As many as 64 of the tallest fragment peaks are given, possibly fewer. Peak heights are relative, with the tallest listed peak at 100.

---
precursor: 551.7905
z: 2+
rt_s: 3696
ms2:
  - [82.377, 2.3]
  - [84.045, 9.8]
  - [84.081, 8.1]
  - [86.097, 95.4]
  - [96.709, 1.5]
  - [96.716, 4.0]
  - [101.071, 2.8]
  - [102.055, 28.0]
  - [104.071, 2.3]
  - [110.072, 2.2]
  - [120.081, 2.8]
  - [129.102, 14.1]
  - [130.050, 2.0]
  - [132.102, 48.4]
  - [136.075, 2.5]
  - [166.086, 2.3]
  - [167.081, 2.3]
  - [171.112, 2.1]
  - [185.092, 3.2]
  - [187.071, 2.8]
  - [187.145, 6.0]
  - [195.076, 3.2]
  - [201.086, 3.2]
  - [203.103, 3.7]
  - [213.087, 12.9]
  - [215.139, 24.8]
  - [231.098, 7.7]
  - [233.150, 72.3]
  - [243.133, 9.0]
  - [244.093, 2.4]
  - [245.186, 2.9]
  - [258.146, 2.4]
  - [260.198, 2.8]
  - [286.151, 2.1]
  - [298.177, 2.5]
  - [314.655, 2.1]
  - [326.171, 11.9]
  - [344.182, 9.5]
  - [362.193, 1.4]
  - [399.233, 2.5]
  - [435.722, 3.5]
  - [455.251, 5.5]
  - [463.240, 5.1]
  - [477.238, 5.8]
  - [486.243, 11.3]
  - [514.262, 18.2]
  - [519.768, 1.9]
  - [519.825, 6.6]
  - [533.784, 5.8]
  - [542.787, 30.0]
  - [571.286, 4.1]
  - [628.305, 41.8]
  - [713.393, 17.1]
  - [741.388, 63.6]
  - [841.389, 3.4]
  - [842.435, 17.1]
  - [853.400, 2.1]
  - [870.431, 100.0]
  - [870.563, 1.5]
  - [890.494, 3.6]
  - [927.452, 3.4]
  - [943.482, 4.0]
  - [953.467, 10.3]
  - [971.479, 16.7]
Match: REIDGGLETL
Reliability: 99%
Formula: C46H79N13O18; Calculated monoisotopic mass: 1101.5666 Da; Precursor mass error: -0.1 ppm; Organism: Homo sapiens; Observed mass: 1101.566 Da; Order not fixed by the main ion series: R1-E2
Matched peaks: 84.045: imm(E-H2O), 86.097: imm(L/I), 102.055: imm(E), 132.102: y1, 171.112: GL internal, 203.103: ET-CO internal, 213.087: ET-H2O internal, 215.139: y2-H2O, 231.098: ET internal, 233.150: y2, 243.133: EI internal, 286.151: b2, 314.655: b6^2, 344.182: y3-H2O, 362.193: y3, 399.233: b3, 435.722: b8^2, 477.238: b9-H2O^2, 486.243: b9^2, 514.262: b4, 542.787: parent-H2O^2, 571.286: b5, 628.305: b6, 713.393: a7, 741.388: b7, 842.435: a8, 853.400: b8-NH3, 870.431: b8, 943.482: a9, 953.467: b9-H2O, 971.479: b9

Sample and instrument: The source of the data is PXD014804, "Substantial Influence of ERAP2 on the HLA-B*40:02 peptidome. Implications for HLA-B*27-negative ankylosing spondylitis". Biological source: Homo sapiens. Protease digestion: not performed. Mass spectrometer: Q Exactive. Fragmentation method: HCD.